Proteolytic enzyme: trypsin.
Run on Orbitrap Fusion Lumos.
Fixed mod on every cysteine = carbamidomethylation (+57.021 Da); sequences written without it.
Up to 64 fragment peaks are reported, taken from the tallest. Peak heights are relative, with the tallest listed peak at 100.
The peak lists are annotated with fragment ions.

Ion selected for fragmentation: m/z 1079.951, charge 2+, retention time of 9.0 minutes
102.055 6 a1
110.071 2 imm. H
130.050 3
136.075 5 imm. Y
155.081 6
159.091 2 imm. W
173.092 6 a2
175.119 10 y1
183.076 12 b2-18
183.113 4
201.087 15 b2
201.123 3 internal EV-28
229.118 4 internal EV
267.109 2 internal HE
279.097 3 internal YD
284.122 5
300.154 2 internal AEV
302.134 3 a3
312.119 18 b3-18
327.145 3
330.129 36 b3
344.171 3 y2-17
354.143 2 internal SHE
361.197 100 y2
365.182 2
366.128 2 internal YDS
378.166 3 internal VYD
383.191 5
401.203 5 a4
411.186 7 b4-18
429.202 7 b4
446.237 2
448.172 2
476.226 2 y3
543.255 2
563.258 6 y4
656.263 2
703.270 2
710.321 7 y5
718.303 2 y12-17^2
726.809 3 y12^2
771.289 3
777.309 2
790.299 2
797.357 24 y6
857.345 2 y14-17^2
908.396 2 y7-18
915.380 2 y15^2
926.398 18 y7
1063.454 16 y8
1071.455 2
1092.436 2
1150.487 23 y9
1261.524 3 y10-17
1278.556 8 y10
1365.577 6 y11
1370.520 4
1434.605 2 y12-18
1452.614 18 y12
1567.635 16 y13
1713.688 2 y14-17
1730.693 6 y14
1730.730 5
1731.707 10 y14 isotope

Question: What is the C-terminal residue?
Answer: R, arginine.

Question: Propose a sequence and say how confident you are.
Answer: EAEVYDSSQSHESFSDWR
Confidence: almost certain